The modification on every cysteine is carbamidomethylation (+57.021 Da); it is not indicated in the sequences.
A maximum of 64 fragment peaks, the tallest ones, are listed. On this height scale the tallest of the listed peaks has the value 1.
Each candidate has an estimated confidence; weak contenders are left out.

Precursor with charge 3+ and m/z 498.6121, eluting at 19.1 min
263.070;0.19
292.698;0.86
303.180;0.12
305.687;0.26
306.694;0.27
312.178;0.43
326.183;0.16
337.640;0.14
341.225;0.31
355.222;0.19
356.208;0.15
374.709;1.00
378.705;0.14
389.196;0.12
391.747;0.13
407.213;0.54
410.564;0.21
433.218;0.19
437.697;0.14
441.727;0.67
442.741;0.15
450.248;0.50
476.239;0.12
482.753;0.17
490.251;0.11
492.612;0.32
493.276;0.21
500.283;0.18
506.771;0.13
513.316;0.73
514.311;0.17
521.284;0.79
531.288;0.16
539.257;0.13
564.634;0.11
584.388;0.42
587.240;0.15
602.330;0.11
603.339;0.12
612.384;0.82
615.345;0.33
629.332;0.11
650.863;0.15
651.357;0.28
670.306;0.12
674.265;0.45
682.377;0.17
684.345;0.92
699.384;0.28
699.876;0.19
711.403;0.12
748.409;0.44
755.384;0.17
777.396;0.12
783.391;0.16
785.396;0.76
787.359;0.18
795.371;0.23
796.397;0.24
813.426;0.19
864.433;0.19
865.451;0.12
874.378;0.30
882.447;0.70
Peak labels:
303.180	y2
306.694	b5^2+
355.222	b6^2+
433.218	y3-NH3
441.727	y7^2+
450.248	y3
482.753	y8-NH3^2+
492.612	p-H2O^3+
513.316	b4
521.284	y4
584.388	a5
612.384	b5
651.357	b11-H2O^2+
684.345	y5
785.396	y6
864.433	y7-H2O
882.447	y7
Peptide candidates: {"RKVEVPTYAFQR": 0.99}
Modifications: none
Elemental formula: C68H108N20O18
Precursor error: -0.4 ppm
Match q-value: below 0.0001
Observed mass: 1492.814 Da

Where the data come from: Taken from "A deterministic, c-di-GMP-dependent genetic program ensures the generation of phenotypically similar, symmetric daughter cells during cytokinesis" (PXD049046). The sample was taken from Myxococcus xanthus. Conditions of this sample: material: cells; treatment: biotin 100 µM and cephalexin 35 µg/ml; time: 4 h; medium: 1% CTT liquid medium; extract: streptavidin enrichment of biotinylated proteins, on-bead tryptic digest. Peptides were produced with trypsin as the protease. Spectra were recorded on Orbitrap Exploris 480 using HCD fragmentation.